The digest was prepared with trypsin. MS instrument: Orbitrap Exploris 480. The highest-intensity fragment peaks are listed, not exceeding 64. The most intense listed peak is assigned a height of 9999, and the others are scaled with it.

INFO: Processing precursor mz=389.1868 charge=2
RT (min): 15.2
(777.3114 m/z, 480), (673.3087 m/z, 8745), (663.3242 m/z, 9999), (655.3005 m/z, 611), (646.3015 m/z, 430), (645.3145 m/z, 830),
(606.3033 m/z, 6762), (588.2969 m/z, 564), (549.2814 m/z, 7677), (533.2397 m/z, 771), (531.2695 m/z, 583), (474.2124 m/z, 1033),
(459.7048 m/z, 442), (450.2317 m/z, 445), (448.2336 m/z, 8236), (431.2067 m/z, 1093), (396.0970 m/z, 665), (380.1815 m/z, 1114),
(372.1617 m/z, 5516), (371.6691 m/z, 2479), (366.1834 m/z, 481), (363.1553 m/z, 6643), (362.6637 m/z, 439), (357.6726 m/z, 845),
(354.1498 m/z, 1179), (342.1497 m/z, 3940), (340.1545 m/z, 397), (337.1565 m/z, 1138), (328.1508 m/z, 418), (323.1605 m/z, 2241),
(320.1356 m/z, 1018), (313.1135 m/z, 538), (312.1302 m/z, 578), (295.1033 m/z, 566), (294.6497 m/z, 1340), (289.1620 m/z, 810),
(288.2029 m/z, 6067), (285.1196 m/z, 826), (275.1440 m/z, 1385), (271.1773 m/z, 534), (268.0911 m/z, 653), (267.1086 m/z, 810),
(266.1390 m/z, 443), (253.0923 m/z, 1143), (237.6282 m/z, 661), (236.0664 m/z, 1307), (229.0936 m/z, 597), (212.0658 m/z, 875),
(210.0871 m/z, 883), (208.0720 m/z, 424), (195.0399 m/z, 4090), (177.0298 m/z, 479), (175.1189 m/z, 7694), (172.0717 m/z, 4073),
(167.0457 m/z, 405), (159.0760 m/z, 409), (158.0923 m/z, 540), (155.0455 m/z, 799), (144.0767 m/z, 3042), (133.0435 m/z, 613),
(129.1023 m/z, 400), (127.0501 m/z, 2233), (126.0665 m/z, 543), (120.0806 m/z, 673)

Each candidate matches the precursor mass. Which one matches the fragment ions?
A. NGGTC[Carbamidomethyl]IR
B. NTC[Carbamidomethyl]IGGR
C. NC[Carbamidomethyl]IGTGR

It is A, NGGTC[Carbamidomethyl]IR. b and y ions with a match: 9 for A, 3 for B and 2 for C.

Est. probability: 99%
Peak labels:
| m/z | ion |
|---|---|
| 175.1189 | y1 |
| 288.2029 | y2 |
| 448.2336 | y3 |
| 549.2814 | y4 |
| 275.1440 | y4^2+ |
| 606.3033 | y5 |
| 663.3242 | y6 |
| 172.0717 | b2 |
| 229.0936 | b3 |
| 158.0923 | y1-NH3 |
| 271.1773 | y2-NH3 |
| 431.2067 | y3-NH3 |
| 531.2695 | y4-H2O |
| 266.1390 | y4-H2O^2+ |
| 588.2969 | y5-H2O |
| 294.6497 | y5-H2O^2+ |
| 645.3145 | y6-H2O |
| 646.3015 | y6-NH3 |
| 323.1605 | y6-H2O^2+ |
| 155.0455 | b2-NH3 |
| 212.0658 | b3-NH3 |
| 312.1302 | b4-H2O |
| 313.1135 | b4-NH3 |
| 144.0767 | a2 |
| 380.1815 | precursor-H2O^2+ |
| 159.0760 | internal-GT |
| 133.0435 | imm(C(cam)) |